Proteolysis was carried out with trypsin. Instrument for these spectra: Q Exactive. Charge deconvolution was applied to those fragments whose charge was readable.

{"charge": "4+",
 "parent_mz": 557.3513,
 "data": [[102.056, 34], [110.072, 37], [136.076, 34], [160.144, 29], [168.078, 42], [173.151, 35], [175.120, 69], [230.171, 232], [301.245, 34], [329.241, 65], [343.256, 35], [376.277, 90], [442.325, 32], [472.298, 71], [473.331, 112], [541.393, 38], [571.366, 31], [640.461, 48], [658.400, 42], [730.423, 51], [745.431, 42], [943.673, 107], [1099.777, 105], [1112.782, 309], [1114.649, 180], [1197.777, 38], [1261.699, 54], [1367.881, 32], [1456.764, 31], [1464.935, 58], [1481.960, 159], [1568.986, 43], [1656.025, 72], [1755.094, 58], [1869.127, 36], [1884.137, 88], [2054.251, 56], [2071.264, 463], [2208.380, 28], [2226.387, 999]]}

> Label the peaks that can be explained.
102.056 immonium E; 230.171 cleaved tag; 343.256 b1; 376.277 y1; 472.298 b2; 571.366 b3; 658.400 b4; 745.431 b5; 943.673 y4; 1099.777 y5; 1197.777 y6-NH3; 1367.881 y8-NH3; 1464.935 y9-NH3; 1481.960 y9; 1568.986 y10; 1656.025 y11; 1755.094 y12; 1884.137 y13; 2226.387 parent

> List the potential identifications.
#1 (tmt)-LEVSSPGLDRPLK(tmt)K(tmt) (99%)

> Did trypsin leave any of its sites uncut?
1 (after K13).

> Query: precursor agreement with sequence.
Since the calculated m/z is 557.3502, the error works out to +2.0 ppm.